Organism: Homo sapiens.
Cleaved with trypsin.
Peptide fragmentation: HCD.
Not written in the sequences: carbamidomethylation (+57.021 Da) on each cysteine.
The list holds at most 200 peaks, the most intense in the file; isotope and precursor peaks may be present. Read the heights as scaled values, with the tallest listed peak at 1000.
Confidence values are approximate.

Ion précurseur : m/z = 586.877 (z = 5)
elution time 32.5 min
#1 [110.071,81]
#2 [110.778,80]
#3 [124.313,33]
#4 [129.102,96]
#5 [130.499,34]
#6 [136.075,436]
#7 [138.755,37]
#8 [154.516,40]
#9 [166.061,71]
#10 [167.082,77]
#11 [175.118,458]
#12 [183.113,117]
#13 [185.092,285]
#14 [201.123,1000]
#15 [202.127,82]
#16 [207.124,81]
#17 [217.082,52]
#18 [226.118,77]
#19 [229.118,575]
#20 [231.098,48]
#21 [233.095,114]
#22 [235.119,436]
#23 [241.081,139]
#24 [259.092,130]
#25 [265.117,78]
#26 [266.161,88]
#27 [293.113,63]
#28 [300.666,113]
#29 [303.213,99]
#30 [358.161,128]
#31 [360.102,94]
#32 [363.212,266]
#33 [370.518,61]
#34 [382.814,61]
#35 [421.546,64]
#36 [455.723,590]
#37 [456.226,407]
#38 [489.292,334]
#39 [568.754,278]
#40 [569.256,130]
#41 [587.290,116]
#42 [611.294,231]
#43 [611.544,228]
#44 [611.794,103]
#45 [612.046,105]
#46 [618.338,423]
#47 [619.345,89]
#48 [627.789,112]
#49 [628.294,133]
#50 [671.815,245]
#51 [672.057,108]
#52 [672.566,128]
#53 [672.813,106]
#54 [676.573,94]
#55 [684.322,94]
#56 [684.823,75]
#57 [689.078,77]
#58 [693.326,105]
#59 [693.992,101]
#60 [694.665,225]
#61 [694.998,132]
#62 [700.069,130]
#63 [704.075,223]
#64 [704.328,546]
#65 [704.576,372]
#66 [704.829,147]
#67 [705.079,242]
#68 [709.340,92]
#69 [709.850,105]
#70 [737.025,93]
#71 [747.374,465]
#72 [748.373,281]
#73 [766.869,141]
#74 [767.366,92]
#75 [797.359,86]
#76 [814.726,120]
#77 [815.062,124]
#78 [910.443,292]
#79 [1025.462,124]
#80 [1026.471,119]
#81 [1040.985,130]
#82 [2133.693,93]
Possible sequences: {"VEEMPHKPQKDEDLTQDYEEWKR": "firm"}
Modifications: none
Molecular formula: C127H192N34O44S
Theoretical neutral mass: 2929.3552 Da
Intensity explained: 61%
Protein: Origin recognition complex subunit 6 (ORC6, Q9Y5N6)
Residues: 215-237
Precursor neutral mass: 2929.349 Da
Fragment assignments:
mz,ion
110.071,Imm-H
136.075,Imm-Y
175.118,y1
201.123,a2
202.127,a2 isotope
207.124,int(PH-CO)
226.118,int(PQ)
229.118,b2
231.098,int(EE-CO)
235.119,int(PH)
241.081,int(EE-H2O)
259.092,int(EE)
265.117,int(YE-CO)
266.161,int(HK)
293.113,int(YE)
300.666,y4-H2O++
303.213,y2
358.161,b3
360.102,int(DED)
363.212,int(PHK)
455.723,y6++
456.226,y6++ isotope
489.292,y3
568.754,y8-NH3++
569.256,y8-NH3++ isotope
618.338,y4
619.345,y4 isotope
627.789,y9++
628.294,y9++ isotope
684.322,y10++
684.823,y10++ isotope
693.992,y16+++
747.374,y5
748.373,y5 isotope
797.359,y12-H2O++
814.726,y19+++
815.062,y19+++ isotope
910.443,y6
1025.462,y7
1026.471,y7 isotope